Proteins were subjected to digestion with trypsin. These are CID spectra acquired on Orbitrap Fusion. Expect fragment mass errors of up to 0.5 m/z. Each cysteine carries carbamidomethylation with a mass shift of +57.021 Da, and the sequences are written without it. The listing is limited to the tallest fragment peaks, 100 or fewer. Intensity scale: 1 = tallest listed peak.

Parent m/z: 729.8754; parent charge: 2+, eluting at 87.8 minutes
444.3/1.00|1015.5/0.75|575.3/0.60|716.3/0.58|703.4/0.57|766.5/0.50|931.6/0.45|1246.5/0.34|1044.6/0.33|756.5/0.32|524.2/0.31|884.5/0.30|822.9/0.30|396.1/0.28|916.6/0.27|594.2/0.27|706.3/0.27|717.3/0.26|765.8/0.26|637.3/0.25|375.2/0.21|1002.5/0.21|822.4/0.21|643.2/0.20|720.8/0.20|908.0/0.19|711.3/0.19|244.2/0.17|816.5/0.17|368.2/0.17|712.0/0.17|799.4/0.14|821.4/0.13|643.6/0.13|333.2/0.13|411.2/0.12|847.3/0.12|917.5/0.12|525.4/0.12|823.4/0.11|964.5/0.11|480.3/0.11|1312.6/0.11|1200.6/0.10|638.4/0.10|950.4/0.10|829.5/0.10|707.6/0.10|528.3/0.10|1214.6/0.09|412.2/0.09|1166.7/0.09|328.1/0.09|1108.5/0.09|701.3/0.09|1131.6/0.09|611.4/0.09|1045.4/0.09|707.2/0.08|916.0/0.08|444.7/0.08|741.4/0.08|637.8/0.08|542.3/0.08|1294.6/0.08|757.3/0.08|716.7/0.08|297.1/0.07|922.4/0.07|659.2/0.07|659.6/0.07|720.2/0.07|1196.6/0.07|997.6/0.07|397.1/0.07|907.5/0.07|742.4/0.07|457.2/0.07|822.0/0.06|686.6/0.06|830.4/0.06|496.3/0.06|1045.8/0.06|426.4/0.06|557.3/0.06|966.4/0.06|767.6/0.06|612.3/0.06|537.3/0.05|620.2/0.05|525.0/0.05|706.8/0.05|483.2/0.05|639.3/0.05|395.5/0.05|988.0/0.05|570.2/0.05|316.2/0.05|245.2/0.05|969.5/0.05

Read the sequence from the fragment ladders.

For precursor m/z 729.8754 and charge 2+: neutral mass 1457.736 Da.

From the C-terminus, the y series, with water plus one proton (19.018) as its origin:
y 444.3: +425.3 = an open gap
y 575.3: +131.0 = M
y 703.4: +128.1 = K/Q
y 816.5: +113.1 = L/I
y 931.6: +115.1 = D
y 1002.5: +70.9 = A
y 1131.6: +129.1 = E
y 1246.5: +114.9 = D
Spacing between the final y ion and MH+: 212.2 = possibly D + P, or L/I + V (order not shown)

b series read N-terminus first; origin at a proton (1.007):
b 328.1: +327.1 = an open gap
b 457.2: +129.1 = E
b 528.3: +71.1 = A
b 643.2: +114.9 = D
b 756.5: +113.3 = L/I
b 884.5: +128.0 = K/Q
b 1015.5: +131.0 = M
b 1312.6: +297.1 = possibly C(+57.02) + H (order not shown)
From the final b ion to the full peptide (MH+, water subtracted): 128.1 = K/Q

These singly charged ions give only part of the sequence: <gap 212.2>DEADL(K/Q)M<gap 297.1>(K/Q). L stands for leucine or isoleucine, which have the same mass.

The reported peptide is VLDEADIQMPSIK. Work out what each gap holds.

VL accounts for the 212.2 gap (calc. 212.152).
PSI accounts for the 297.1 gap (calc. 297.169).
The peptide's calculated mass is 1457.744 Da.

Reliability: 99%
Peak annotations: [(444.3, "y4"), (1015.5, "b9"), (575.3, "y5"), (703.4, "y6"), (931.6, "y8"), (1246.5, "y11"), (756.5, "b7"), (884.5, "b8"), (1002.5, "y9"), (643.2, "b6"), (720.8, "precursor-H2O++"), (816.5, "y7"), (1312.6, "b12"), (528.3, "b5"), (328.1, "b3"), (1131.6, "y10"), (1294.6, "b12-H2O"), (997.6, "b9-H2O"), (457.2, "b4"), (426.4, "y4-H2O")]